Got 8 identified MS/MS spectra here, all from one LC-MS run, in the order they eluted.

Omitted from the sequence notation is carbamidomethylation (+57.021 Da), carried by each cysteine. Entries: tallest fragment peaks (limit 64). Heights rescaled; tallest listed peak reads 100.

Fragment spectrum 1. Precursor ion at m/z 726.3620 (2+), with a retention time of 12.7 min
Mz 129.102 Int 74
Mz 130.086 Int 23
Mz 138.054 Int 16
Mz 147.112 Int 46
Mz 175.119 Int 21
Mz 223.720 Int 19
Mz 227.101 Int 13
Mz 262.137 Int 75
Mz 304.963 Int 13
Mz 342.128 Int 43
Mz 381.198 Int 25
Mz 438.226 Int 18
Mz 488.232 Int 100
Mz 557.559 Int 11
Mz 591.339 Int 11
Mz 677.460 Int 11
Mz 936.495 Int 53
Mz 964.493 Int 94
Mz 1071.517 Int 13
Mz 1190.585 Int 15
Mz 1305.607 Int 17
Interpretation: RSHPIQSSAPEDK
ID confidence: 90%
Modified residues: none; Mass error: -4.8 ppm; Protein match: Cell cycle checkpoint control protein RAD9B (Rad9b, Q6WBX7); Residues: 291-303; Stretches of unproven order: R1-H3, P4-I5, Q6-A9, P10-E11
Fragment assignments:
| m/z | ion |
|---|---|
| 129.102 | y_1-H2O+ |
| 130.086 | y_1-NH3+ |
| 147.112 | y_1+ |
| 227.101 | int. PE |
| 262.137 | y_2+ |
| 342.128 | int. PED |
| 381.198 | b_3+ |
| 438.226 | b_8-H2O++ |
| 488.232 | y_4+ |
| 591.339 | b_5+ |
| 936.495 | a_9+ |
| 964.493 | b_9+ |
| 1071.517 | y_10+ |
| 1190.585 | b_11+ |
| 1305.607 | b_12+ |

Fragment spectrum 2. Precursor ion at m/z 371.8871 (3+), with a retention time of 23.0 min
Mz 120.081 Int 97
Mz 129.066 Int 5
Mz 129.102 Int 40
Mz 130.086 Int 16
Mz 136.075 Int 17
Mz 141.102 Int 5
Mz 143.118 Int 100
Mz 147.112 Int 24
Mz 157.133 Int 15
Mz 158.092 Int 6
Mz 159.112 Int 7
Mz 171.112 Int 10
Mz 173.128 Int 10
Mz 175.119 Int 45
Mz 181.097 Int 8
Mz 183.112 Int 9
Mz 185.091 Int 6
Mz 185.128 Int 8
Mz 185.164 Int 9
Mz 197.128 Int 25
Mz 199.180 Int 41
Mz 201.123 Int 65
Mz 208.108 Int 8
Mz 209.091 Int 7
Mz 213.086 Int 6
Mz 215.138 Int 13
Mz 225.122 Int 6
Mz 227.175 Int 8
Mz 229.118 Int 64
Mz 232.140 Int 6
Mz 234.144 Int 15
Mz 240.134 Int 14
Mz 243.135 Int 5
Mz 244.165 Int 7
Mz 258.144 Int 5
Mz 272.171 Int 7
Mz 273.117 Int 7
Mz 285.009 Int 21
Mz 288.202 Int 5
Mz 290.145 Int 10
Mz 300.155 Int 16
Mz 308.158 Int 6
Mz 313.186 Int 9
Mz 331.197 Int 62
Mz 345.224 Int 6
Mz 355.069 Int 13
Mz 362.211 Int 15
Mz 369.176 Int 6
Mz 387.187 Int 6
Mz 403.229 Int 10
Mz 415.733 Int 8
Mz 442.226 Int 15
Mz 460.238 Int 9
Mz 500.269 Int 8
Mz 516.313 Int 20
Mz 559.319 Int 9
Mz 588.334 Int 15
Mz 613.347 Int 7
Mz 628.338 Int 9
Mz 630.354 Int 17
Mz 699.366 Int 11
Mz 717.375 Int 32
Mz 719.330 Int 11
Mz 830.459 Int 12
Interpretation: GIIIEKEPSK
ID confidence: 99%
Modified residues: none; Mass error: -4.2 ppm; Protein match: Tudor domain-containing protein 6 (Tdrd6, P61407); Residues: 1057-1066; Stretches of unproven order: G1-I2
Fragment assignments:
| m/z | ion |
|---|---|
| 129.102 | y_1-H2O+ |
| 130.086 | y_1-NH3+ |
| 143.118 | a_2+ |
| 147.112 | y_1+ |
| 171.112 | b_2+ |
| 234.144 | y_2+ |
| 313.186 | y_3-H2O+ |
| 331.197 | y_3+ |
| 369.176 | int. EKE-H2O |
| 387.187 | int. EKE |
| 415.733 | y_7++ |
| 442.226 | y_4-H2O+ |
| 460.238 | y_4+ |
| 500.269 | int. IEKE |
| 588.334 | y_5+ |
| 699.366 | y_6-H2O+ |
| 717.375 | y_6+ |
| 830.459 | y_7+ |

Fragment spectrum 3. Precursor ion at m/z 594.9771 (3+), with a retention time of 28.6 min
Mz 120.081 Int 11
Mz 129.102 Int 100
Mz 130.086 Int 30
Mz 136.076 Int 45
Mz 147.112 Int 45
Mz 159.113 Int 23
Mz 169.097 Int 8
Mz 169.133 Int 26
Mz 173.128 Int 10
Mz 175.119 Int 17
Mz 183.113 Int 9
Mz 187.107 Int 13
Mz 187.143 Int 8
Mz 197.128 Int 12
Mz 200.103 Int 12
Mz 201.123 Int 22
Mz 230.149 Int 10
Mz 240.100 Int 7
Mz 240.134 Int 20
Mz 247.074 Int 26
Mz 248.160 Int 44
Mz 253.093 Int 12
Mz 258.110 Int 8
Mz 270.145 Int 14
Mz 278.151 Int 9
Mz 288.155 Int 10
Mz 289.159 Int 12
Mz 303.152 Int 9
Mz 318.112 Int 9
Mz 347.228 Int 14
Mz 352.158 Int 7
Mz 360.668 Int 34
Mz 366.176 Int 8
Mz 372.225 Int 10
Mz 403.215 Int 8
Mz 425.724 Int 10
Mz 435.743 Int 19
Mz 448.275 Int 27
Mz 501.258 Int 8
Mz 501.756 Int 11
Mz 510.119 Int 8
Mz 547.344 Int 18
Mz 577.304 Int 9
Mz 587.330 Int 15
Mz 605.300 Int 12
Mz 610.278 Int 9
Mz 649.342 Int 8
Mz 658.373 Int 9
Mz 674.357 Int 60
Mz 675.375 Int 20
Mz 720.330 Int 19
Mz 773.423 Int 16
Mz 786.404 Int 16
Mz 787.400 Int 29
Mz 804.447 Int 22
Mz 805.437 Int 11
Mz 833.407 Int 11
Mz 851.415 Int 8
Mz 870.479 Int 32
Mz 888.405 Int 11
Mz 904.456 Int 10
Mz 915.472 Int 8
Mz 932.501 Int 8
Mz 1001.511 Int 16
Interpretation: EKEVHDLQEQVTVTK
ID confidence: 99%
Modified residues: none; Mass error: -3.6 ppm; Protein match: Synaptonemal complex protein 1 (Sycp1, Q62209); Residues: 472-486; Stretches of unproven order: E1-V4, H5-L7, E9-Q10
Fragment assignments:
| m/z | ion |
|---|---|
| 129.102 | y_1-H2O+ |
| 130.086 | y_1-NH3+ |
| 147.112 | y_1+ |
| 230.149 | a_2+ |
| 240.134 | b_2-H2O+ |
| 248.160 | y_2+ |
| 303.152 | b_5-H2O++ |
| 347.228 | y_3+ |
| 352.158 | int. VHD |
| 360.668 | b_6-H2O++ |
| 366.176 | int. EVH |
| 448.275 | y_4+ |
| 547.344 | y_5+ |
| 605.300 | b_5-H2O+ |
| 610.278 | b_10-NH3++ |
| 649.342 | y_11++ |
| 658.373 | y_6-NH3+ |
| 720.330 | b_6-H2O+ |
| 804.447 | y_7+ |
| 833.407 | b_7-H2O+ |
| 915.472 | y_8-NH3+ |
| 932.501 | y_8+ |

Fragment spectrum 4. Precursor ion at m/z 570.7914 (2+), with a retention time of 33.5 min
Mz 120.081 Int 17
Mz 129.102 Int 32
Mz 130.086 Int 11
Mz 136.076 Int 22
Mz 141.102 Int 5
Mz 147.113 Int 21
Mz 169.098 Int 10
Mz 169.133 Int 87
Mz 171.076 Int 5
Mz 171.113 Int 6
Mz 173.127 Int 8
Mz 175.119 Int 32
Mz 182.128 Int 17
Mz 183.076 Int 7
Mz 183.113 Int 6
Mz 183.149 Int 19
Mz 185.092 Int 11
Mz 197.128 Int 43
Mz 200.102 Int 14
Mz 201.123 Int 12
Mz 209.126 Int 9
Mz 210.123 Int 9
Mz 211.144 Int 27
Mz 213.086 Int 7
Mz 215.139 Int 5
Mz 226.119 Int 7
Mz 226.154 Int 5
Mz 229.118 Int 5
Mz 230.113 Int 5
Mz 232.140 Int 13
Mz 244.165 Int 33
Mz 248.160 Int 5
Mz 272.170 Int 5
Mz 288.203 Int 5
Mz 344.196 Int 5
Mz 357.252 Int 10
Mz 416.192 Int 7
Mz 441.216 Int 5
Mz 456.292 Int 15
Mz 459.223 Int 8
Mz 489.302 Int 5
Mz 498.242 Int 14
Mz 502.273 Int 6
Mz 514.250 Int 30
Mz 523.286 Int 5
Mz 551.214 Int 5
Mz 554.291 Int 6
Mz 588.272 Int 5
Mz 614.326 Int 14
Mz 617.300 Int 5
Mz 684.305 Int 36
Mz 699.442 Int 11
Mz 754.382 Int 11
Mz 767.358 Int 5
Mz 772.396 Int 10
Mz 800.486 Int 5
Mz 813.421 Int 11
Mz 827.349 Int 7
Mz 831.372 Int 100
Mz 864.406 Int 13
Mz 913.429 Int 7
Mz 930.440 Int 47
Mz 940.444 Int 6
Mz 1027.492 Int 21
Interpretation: IPVFDAGHER
ID confidence: 99%
Modified residues: none; Mass error: -3.6 ppm; Protein match: DNA methyltransferase 1-associated protein 1 (Dmap1, Q9JI44); Residues: 215-224; Stretches of unproven order: D5-A6, H8-E9
Fragment assignments:
| m/z | ion |
|---|---|
| 120.081 | Imm-F |
| 175.119 | y_1+ |
| 183.149 | a_2+ |
| 211.144 | b_2+ |
| 344.196 | int. PVF |
| 416.192 | y_7++ |
| 441.216 | y_3+ |
| 459.223 | int. PVFD |
| 498.242 | y_4+ |
| 514.250 | y_9++ |
| 554.291 | b_5-H2O+ |
| 684.305 | y_6+ |
| 831.372 | y_7+ |
| 930.440 | y_8+ |
| 1027.492 | y_9+ |

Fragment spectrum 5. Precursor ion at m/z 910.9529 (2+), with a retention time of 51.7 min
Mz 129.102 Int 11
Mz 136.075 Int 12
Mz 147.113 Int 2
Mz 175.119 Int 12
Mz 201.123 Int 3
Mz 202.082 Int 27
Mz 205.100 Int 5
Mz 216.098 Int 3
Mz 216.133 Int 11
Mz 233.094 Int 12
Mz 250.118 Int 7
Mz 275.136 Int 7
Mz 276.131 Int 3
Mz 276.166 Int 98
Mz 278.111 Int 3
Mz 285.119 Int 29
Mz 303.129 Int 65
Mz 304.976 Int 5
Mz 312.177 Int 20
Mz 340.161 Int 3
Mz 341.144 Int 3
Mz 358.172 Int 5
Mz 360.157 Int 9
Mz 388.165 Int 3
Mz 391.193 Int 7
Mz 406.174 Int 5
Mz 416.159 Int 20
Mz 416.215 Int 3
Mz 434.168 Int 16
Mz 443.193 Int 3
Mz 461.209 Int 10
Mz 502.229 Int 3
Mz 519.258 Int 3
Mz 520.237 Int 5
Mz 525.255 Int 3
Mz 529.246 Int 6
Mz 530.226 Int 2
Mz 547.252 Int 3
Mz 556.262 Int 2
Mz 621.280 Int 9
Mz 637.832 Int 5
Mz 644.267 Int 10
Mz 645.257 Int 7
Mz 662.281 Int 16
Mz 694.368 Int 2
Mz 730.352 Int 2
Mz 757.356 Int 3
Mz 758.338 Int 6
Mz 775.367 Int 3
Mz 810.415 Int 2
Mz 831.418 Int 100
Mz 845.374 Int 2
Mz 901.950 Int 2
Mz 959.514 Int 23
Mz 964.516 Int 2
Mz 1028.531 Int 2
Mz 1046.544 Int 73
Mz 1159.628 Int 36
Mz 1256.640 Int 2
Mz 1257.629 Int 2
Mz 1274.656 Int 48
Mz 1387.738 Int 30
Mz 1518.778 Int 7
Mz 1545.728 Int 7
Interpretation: SNTMLDISKPITEDTR
ID confidence: 99%
Modified residues: none; Mass error: -4.0 ppm; Protein match: Cilia- and flagella-associated protein 161 (Cfap161, Q6P8Y0); Residues: 278-293; Stretches of unproven order: S1-N2, P10-I11
Fragment assignments:
| m/z | ion |
|---|---|
| 175.119 | y_1+ |
| 201.123 | int. IS |
| 202.082 | b_2+ |
| 205.100 | int. TM-CO |
| 216.098 | int. NT |
| 216.133 | int. SK |
| 233.094 | int. TM |
| 275.136 | a_3+ |
| 276.166 | y_2+ |
| 285.119 | b_3-H2O+ |
| 303.129 | b_3+ |
| 360.157 | int. MLD |
| 391.193 | y_3+ |
| 406.174 | a_4+ |
| 416.159 | b_4-H2O+ |
| 434.168 | b_4+ |
| 461.209 | int. TMLD |
| 502.229 | y_4-H2O+ |
| 519.258 | a_5+ |
| 520.237 | y_4+ |
| 529.246 | b_5-H2O+ |
| 530.226 | b_5-NH3+ |
| 547.252 | b_5+ |
| 556.262 | int. PITED |
| 621.280 | y_5+ |
| 637.832 | y_11++ |
| 644.267 | b_6-H2O+ |
| 645.257 | b_6-NH3+ |
| 662.281 | b_6+ |
| 694.368 | y_12++ |
| 757.356 | b_7-H2O+ |
| 758.338 | b_7-NH3+ |
| 775.367 | b_7+ |
| 810.415 | y_14++ |
| 831.418 | y_7+ |
| 845.374 | b_8-NH3+ |
| 901.950 | parent-H2O++ |
| 959.514 | y_8+ |
| 1028.531 | y_9-H2O+ |
| 1046.544 | y_9+ |
| 1159.628 | y_10+ |
| 1256.640 | y_11-H2O+ |
| 1257.629 | y_11-NH3+ |
| 1274.656 | y_11+ |
| 1387.738 | y_12+ |
| 1518.778 | y_13+ |
| 1545.728 | b_14+ |

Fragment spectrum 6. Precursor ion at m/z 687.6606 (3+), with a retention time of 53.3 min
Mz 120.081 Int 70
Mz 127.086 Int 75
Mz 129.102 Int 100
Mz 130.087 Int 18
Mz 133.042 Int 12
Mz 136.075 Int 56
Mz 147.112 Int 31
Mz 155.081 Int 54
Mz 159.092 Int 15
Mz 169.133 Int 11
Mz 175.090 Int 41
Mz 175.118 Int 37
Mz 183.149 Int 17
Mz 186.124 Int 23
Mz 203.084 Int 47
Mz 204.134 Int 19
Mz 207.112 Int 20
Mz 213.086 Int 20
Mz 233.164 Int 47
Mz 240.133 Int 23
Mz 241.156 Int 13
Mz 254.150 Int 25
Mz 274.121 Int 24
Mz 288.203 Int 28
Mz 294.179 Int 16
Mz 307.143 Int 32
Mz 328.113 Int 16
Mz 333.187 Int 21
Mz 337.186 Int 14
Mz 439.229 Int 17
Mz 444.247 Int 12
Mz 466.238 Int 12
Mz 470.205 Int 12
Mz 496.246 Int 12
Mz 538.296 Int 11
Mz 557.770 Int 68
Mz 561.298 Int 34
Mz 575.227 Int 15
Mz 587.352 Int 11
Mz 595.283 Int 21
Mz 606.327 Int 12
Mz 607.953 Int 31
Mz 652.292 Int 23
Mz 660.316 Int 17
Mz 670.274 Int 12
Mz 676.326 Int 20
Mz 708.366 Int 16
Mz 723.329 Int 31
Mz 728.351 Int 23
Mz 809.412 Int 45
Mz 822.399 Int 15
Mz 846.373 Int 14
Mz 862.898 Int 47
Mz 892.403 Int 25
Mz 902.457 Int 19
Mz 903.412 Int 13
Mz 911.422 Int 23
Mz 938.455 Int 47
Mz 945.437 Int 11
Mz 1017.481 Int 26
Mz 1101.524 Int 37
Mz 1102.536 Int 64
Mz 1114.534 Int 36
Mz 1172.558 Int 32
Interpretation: (pyro)-QKPPGDLRPDEEVFYCK
ID confidence: 90%
Modified residues: cyclisation to pyroglutamate on the N-terminus; Mass error: -3.6 ppm; Protein match: Bromodomain adjacent to zinc finger domain protein 1A (Baz1a, O88379); Residues: 12-28; Stretches of unproven order: Q1-K2, P4-D6, L7-F14
Fragment assignments:
| m/z | ion |
|---|---|
| 120.081 | Imm-F |
| 129.102 | y_1-H2O+ |
| 130.087 | y_1-NH3+ |
| 133.042 | Imm-C(cam) |
| 136.075 | Imm-Y |
| 147.112 | y_1+ |
| 240.133 | b_2+ |
| 307.143 | y_2+ |
| 337.186 | b_3+ |
| 470.205 | y_3+ |
| 607.953 | y_15+++ |
| 728.351 | y_11++ |
| 862.898 | y_14++ |
| 911.422 | y_15++ |
Likely interfering peptide: AMAYETLEQYR (2+, m/z 687.82): y_1+ 175.118, b_2+ 203.084, b_3+ 274.121, y_3+ 466.238, y_4+ 595.283, y_5+ 708.366, y_6+ 809.412, y_7+ 938.455, y_8+ 1101.524, y_9+ 1172.558

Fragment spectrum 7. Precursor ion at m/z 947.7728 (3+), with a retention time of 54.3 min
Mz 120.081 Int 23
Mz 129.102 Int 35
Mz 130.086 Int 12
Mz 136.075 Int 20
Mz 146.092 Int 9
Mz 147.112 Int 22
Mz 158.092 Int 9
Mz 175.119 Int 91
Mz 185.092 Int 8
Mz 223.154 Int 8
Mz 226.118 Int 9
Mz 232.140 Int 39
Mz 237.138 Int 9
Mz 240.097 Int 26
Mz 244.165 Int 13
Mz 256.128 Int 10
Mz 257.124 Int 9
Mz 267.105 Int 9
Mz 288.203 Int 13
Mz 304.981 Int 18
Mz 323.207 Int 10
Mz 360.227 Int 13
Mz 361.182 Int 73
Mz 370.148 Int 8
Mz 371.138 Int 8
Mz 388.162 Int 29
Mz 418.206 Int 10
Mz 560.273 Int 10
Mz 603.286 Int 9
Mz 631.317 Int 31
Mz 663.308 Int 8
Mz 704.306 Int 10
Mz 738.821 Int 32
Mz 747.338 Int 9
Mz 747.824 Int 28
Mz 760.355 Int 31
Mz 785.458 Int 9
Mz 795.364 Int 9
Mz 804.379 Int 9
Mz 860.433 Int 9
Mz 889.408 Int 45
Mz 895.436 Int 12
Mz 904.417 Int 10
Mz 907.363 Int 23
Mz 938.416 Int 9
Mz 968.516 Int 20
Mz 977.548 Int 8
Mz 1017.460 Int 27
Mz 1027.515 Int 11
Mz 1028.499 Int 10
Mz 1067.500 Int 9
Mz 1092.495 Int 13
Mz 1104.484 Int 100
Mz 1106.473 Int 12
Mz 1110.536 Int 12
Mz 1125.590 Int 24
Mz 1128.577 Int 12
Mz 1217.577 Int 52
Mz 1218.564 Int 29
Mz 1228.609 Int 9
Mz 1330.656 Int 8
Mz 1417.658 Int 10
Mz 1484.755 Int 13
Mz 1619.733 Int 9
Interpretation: QQMLHAQTFHSDSLLSQEEAAAAGDR
ID confidence: 99%
Modified residues: none; Mass error: -6.4 ppm; Protein match: CDP-diacylglycerol--glycerol-3-phosphate 3-phosphatidyltransferase, mitochondrial (Pgs1, Q8BHF7); Residues: 315-340; Stretches of unproven order: L4-H10, S11-S13, A23-D25
Fragment assignments:
| m/z | ion |
|---|---|
| 120.081 | Imm-F |
| 158.092 | y_1-NH3+ |
| 175.119 | y_1+ |
| 240.097 | b_2-NH3+ |
| 257.124 | b_2+ |
| 370.148 | b_3-H2O+ |
| 371.138 | b_3-NH3+ |
| 388.162 | b_3+ |
| 418.206 | y_4+ |
| 560.273 | y_6+ |
| 603.286 | b_10-NH3++ |
| 631.317 | y_7+ |
| 704.306 | b_12-NH3++ |
| 747.338 | b_13-H2O++ |
| 747.824 | b_13-NH3++ |
| 760.355 | y_8+ |
| 804.379 | b_14-NH3++ |
| 860.433 | b_15-H2O++ |
| 889.408 | y_9+ |
| 904.417 | b_16-NH3++ |
| 1017.460 | y_10+ |
| 1067.500 | b_9-H2O+ |
| 1104.484 | y_11+ |
| 1217.577 | y_12+ |
| 1218.564 | y_23-H2O++ |
| 1330.656 | y_13+ |
| 1619.733 | y_16+ |

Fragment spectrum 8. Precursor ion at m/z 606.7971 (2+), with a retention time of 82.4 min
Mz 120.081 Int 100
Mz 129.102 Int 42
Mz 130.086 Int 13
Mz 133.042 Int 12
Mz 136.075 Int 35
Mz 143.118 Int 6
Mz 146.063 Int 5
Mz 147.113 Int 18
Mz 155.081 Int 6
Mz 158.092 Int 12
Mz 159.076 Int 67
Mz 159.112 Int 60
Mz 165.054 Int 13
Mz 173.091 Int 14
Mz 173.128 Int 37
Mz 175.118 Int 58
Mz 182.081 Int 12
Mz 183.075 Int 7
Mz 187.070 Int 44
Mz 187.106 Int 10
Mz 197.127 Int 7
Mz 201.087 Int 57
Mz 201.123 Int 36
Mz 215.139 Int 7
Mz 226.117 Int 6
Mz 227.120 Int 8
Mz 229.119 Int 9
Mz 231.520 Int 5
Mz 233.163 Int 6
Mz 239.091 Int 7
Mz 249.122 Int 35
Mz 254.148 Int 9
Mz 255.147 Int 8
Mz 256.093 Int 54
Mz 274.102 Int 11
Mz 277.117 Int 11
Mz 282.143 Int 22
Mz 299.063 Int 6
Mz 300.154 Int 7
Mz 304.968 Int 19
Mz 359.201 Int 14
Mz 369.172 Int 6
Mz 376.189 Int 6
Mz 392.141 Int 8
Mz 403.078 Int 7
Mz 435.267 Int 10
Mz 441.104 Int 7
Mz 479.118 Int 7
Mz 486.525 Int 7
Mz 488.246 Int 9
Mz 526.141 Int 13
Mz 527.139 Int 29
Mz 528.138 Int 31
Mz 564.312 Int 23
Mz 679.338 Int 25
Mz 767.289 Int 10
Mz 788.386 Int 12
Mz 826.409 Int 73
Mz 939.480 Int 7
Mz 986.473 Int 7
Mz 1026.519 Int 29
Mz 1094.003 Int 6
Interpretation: DASLFDEFLR
ID confidence: 99%
Modified residues: none; Mass error: -2.1 ppm; Protein match: Cilia- and flagella-associated protein 100 (Cfap100, Q80VN0); Residues: 199-208; Stretches of unproven order: D1-A2, F8-L9
Fragment assignments:
| m/z | ion |
|---|---|
| 120.081 | Imm-F |
| 158.092 | y_1-NH3+ |
| 159.076 | a_2+ |
| 173.128 | int. SL-CO |
| 175.118 | y_1+ |
| 187.070 | b_2+ |
| 201.123 | int. SL |
| 249.122 | int. EF-CO |
| 256.093 | b_3-H2O+ |
| 274.102 | b_3+ |
| 277.117 | int. EF |
| 369.172 | b_4-H2O+ |
| 392.141 | int. FDE |
| 435.267 | y_3+ |
| 564.312 | y_4+ |
| 679.338 | y_5+ |
| 826.409 | y_6+ |
| 939.480 | y_7+ |
| 1026.519 | y_8+ |

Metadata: The sample was sourced from Mus musculus. Conditions of this sample: material: male germ cells; time: round spermatids; fraction: fraction 1. The proteins underwent trypsin digestion. Instrument: Q Exactive HF; fragmentation: HCD.